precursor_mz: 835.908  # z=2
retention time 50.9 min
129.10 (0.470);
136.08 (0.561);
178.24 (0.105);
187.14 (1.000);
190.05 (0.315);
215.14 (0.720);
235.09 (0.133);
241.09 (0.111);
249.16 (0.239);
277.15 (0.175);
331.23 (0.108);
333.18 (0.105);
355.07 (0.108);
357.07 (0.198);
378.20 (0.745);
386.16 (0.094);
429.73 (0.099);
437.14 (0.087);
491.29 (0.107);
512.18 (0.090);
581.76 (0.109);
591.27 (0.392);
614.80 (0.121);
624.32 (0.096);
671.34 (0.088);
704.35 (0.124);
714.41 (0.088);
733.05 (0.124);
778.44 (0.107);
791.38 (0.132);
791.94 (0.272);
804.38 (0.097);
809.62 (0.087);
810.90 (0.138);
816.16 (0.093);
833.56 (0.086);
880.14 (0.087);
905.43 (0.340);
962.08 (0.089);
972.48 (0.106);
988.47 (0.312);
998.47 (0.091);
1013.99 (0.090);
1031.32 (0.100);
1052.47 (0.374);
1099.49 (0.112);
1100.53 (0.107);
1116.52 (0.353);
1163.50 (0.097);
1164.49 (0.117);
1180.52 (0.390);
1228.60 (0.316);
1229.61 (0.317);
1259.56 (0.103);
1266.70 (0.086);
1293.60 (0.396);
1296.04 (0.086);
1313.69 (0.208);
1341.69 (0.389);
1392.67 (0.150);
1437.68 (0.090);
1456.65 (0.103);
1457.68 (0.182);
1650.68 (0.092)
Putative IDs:
- TLYLQM[Oxidation]NSLRAEDT, 0.99
Modifications: oxidation on M6
Formula: C70H115N19O26S
Calculated monoisotopic mass: 1669.7981 Da
Share of listed intensity explained: 57%
Backbone bonds with an ion: 9 of 13
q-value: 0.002
Observed mass: 1669.801 Da
Stretches of unproven order: T1-L2, R10-E12, D13-T14
Annotation: y2 235.09 | y5 591.27 | y6 704.35 | y7 791.38 | y8 905.43 | y9 1052.47 | y10 1180.52 | y11 1293.60 | y12 1456.65 | b2 215.14 | b3 378.20 | b4 491.29 | y9-CH4SO 988.47 | y10-CH4SO 1116.52 | y10-H2O^2+ 581.76 | y11-CH4SO 1229.61 | y12-CH4SO 1392.67 | a2 187.14 | int(LY-CO) 249.16 | int(LY) 277.15 | Y immonium 136.08 | y12 13C 1457.68

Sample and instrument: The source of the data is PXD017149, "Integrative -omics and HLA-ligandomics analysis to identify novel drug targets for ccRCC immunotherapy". The sample analysed here came from Homo sapiens. HLA ligandomics of clear cell renal cell carcinoma tumors, paired non-tumor kidney tissue and benign tissues was used to find tumor-exclusive HLA-presented peptides. These were intersected with ccRCC-enriched pathway genes from transcriptomics to propose immunotherapy targets. Experimental condition: material: tumor tissue; clinical group: clear cell renal cell carcinoma; extract: HLA class II peptides (Tü39 and L243 immunoprecipitation). Peptides analyzed as is, no protease digest. The instrument was LTQ Orbitrap, and the fragmentation method was HCD.